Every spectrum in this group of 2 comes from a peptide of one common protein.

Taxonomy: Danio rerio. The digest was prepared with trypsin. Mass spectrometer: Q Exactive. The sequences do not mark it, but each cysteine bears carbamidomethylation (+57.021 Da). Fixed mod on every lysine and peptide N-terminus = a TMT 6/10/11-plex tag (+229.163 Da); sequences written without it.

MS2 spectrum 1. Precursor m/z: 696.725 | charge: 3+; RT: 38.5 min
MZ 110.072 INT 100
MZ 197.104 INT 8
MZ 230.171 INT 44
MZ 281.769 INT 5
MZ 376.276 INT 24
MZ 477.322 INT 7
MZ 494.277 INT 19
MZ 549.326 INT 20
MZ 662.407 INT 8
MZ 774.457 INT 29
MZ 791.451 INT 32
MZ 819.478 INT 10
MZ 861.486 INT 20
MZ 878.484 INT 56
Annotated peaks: imm H = 110.07; tag ion = 230.17; y1 = 376.28; y2 = 477.32; b3 = 549.33; b4 = 662.41; y5 = 774.46; b5 = 791.45; y6 = 861.49; b6 = 878.48
Top hit: VYGIESHVLSPAETK
Match probability: 99%
Close rivals: none

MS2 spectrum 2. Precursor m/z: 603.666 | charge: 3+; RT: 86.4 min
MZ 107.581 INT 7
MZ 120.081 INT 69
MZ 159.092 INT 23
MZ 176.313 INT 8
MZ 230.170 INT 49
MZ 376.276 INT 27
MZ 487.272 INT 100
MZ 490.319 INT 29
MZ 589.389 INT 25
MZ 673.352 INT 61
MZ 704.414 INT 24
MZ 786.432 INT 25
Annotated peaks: imm F = 120.08; imm W = 159.09; tag ion = 230.17; y1 = 376.28; b3 = 487.27; y2 = 490.32; y3 = 589.39; b4 = 673.35; y4 = 704.41; b5 = 786.43
Top hit: AADWLFTADVNK
Match probability: 99%
Close rivals: none

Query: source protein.
Sarcosine dehydrogenase, mitochondrial isoform X1 (sardh, A0AC58GJ37).

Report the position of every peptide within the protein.
VYGIESHVLSPAETK (171-185), AADWLFTADVNK (586-597).

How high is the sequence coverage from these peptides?
27 out of 924 residues (3%).